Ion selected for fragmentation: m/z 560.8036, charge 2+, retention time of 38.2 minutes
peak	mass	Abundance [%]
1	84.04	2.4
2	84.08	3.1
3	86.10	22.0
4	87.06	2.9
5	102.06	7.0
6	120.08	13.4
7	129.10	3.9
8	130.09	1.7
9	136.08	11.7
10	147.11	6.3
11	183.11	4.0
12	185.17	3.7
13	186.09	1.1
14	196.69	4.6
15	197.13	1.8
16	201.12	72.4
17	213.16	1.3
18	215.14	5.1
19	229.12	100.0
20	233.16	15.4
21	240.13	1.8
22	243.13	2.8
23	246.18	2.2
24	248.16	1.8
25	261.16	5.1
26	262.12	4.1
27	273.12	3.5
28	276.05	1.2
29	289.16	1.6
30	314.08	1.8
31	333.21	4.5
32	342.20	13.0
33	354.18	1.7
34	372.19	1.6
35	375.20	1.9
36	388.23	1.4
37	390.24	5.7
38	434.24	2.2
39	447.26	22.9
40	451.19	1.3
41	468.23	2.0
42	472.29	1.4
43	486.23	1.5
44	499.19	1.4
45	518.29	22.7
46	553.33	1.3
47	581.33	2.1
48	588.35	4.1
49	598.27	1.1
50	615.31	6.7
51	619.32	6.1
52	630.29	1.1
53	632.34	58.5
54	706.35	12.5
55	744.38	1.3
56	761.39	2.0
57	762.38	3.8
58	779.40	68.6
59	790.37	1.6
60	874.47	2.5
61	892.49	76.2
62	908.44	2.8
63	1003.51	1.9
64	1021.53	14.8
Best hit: VELFNAGGSVK - high
Mods: none
Calculated mass: 1119.5924 Da
Mass error: +0.2 ppm
Matched intensity: 86%
Backbone bonds with an ion: 9 of 10
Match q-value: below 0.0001
Species: Sordaria macrospora
Neutral mass: 1119.593 Da
Order not shown by the fragments: none
Peak identities: 147.11: y1, 246.18: y2, 333.21: y3, 447.26: y5, 518.29: y6, 632.34: y7, 779.40: y8, 892.49: y9, 1021.53: y10, 229.12: b2, 342.20: b3, 129.10: y1-H2O, 130.09: y1-NH3, 615.31: y7-NH3, 761.39: y8-H2O, 762.38: y8-NH3, 1003.51: y10-H2O, 201.12: a2, 186.09: internal NA, 215.14: internal EL-CO, 233.16: internal LF-CO, 243.13: internal EL, 261.16: internal LF, 262.12: internal FN, 273.12: internal AGGS, 375.20: internal LFN, 84.04: imm E-H2O, 84.08: imm K-NH3, 86.10: imm L/I, 87.06: imm N, 102.06: imm E, 120.08: imm F

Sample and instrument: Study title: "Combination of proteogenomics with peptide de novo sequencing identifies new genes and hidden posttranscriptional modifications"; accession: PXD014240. Origin (species): Sordaria macrospora. Protein cleavage by trypsin.